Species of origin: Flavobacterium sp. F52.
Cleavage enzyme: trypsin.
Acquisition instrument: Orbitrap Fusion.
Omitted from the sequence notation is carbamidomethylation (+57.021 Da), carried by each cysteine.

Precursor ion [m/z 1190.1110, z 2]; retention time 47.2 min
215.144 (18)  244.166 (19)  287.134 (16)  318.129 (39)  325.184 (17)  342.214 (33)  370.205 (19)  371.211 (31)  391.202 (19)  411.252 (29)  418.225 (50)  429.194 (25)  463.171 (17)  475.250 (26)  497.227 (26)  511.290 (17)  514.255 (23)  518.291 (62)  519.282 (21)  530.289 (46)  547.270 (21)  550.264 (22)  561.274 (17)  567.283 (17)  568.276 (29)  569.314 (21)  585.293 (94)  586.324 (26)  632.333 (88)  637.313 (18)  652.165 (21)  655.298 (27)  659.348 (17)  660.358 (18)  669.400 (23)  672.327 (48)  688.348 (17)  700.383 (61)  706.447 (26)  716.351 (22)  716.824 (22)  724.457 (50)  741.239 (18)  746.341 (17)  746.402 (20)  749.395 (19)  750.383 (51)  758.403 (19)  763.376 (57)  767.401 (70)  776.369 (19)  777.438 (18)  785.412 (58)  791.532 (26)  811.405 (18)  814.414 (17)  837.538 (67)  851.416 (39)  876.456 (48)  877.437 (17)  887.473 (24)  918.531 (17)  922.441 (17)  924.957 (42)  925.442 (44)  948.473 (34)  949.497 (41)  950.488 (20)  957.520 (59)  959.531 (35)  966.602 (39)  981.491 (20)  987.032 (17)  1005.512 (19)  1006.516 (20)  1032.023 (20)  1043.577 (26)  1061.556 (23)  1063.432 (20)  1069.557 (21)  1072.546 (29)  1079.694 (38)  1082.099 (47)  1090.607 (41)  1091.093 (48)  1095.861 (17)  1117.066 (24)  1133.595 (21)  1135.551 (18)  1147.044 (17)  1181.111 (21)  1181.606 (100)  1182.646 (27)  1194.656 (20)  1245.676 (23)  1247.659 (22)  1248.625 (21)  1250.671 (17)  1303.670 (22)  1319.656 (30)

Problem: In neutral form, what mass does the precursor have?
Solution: First m/z − 1.00728, then × 2: 2378.207 Da.

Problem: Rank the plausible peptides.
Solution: VGNVGSASIYLALEELMNSGNLK - confident, 99%

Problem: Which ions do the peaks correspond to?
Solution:
518.291 y(5)
632.333 y(6)
763.376 y(7)
876.456 y(8)
370.205 b(4)
514.255 b(6)
585.293 b(7)
672.327 b(8)
785.412 b(9)
948.473 b(10)
1061.556 b(11)
1245.676 b(13)
746.341 y(7)-NH3
497.227 b(6)-NH3
567.283 b(7)-H2O
655.298 b(8)-NH3
767.401 b(9)-H2O
342.214 a(4)
1181.111 prec-H2O++
1181.606 prec-NH3++

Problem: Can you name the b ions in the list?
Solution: b4, b6, b7, b8, b9, b10, b11 and b13.

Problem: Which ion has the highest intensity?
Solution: mz=1181.606; ion=prec-NH3++; description=the whole peptide after loss of ammonia